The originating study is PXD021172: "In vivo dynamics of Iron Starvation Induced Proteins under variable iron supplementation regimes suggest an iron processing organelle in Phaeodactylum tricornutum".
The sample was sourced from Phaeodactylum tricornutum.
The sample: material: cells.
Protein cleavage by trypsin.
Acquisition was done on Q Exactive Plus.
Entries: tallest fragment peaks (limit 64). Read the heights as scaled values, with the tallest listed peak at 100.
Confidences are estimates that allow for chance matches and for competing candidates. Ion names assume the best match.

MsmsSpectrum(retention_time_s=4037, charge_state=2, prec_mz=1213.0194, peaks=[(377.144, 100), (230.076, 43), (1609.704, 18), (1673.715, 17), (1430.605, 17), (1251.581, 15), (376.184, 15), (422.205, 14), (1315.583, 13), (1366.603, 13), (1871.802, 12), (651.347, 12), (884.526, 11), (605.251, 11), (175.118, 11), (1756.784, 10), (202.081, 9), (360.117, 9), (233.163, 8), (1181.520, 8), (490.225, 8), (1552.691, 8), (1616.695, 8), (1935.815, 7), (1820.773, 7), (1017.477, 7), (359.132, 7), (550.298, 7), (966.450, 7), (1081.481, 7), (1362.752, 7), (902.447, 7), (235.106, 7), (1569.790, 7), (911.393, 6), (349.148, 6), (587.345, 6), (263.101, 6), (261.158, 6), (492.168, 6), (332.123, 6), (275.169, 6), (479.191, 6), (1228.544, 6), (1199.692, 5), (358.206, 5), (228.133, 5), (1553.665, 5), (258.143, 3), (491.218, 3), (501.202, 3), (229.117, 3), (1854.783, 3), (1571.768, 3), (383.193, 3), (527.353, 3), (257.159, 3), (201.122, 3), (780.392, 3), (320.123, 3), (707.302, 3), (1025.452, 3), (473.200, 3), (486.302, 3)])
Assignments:
201.122 ID-CO internal
202.081 a2+
229.117 ID internal
230.076 b2+
233.163 FI-CO internal
235.106 SF internal
257.159 y2-H2O+
258.143 y2-NH3+
261.158 FI internal
263.101 DF internal
275.169 y2+
320.123 DFG internal
349.148 a3+
358.206 y3-CH4SO+
359.132 b3-H2O+
360.117 b3-NH3+
376.184 DFI internal
377.144 b3+
422.205 y3+
473.200 b4-NH3+
486.302 y4-CH4SO+
490.225 b4+
550.298 y4+
587.345 y5-CH4SO+
605.251 b5+
651.347 y5+
707.302 y11-NH3++
780.392 y6+
902.447 y7-CH4SO+
966.450 y7+
1017.477 y8-CH4SO+
1081.481 y8+
1228.544 y9+
1251.581 y10-CH4SO+
1315.583 y10+
1366.603 y11-CH4SO+
1430.605 y11+
1552.691 y12-CH4SO+
1609.704 y13-CH4SO+
1616.695 y12+
1673.715 y13+
1756.784 y14-CH4SO+
1820.773 y14+
1871.802 y15-CH4SO+
1935.815 y15+
Match: NDFIDFGWDSFDE[Carbamidomethyl]ETKM[Oxidation]QK (0.80); alternatively NDFIDFGWDSFDEE[Carbamidomethyl]TKM[Oxidation]QK (0.05)
The peaks do not settle the modification site.
Measured neutral mass: 2424.024 Da